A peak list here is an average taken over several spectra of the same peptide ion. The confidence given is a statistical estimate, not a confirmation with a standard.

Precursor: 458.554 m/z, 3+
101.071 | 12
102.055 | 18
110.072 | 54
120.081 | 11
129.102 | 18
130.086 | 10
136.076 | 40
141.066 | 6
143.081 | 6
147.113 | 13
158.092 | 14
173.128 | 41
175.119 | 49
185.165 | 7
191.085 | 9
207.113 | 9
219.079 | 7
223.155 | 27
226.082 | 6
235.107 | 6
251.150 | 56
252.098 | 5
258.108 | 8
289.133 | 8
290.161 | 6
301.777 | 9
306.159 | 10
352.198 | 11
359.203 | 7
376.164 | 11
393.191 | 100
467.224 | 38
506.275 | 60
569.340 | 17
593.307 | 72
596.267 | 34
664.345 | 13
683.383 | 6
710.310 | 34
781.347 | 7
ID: HLTDENASISMR - 99%
Elemental formula: C55H92N18O21S | Theoretical neutral mass: 1372.6405 Da | Explained intensity: 72%
Fragment ions: [(175.119, "y1"), (306.159, "y2"), (393.191, "y3"), (506.275, "y4"), (593.307, "y5"), (664.345, "y6"), (251.150, "b2"), (352.198, "b3"), (467.224, "b4"), (596.267, "b5"), (710.310, "b6"), (781.347, "b7"), (158.092, "y1-NH3"), (289.133, "y2-NH3"), (376.164, "y3-NH3"), (223.155, "a2"), (191.085, "int SM-CO"), (219.079, "int SM"), (102.055, "Imm-E"), (110.072, "Imm-H")]

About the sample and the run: The sample was taken from Escherichia coli. Peptide fragmentation: HCD.